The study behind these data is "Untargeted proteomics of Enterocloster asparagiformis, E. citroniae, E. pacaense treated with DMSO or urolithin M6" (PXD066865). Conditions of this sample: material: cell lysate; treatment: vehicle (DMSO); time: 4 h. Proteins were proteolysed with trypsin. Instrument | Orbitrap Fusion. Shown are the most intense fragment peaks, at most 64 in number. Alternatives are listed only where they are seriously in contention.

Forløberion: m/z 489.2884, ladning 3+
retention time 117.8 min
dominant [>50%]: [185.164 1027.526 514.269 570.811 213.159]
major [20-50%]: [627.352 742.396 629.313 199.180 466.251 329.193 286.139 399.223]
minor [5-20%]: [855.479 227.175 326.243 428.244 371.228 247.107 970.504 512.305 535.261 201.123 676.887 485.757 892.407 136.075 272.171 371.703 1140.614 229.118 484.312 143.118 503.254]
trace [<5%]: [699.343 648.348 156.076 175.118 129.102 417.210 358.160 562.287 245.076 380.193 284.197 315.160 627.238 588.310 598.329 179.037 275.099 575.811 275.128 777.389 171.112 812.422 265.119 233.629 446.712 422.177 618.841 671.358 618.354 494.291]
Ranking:
- LVLLGDILYHGPR, probability 99%
PTMs: none | Calculated mass: 1464.8453 Da | Precursor error: -1.3 ppm | Intensity explained: 85% | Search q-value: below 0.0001
What each peak is: Imm-Y 136.075, internal LG-CO 143.118, internal LG 171.112, y(1) 175.118, a(2) 185.164, internal LL-CO 199.180, internal DI-CO 201.123, b(2) 213.159, internal LL 227.175, internal DI 229.118, y(4)^2 233.629, y(2) 272.171, internal LLG 284.197, internal LGD 286.139, y(5)^2 315.160, b(3) 326.243, y(3) 329.193, y(6)^2 371.703, internal LLGD 399.223, y(7)^2 428.244, y(4) 466.251, y(8)^2 485.757, y(9)^2 514.269, y(10)^2 570.811, y(11)-NH3^2 618.841, y(11)^2 627.352, y(5) 629.313, y(12)^2 676.887, y(6) 742.396, y(7) 855.479, y(8) 970.504, y(9) 1027.526, y(10) 1140.614
Further peaks fit a co-eluting peptide: EYGLIDEIIEHH, charge 3, m/z 489.91; its peaks: y(1) 156.076, y(3) 422.177, y(4) 535.261, y(5) 648.348, y(6) 777.389, y(7) 892.407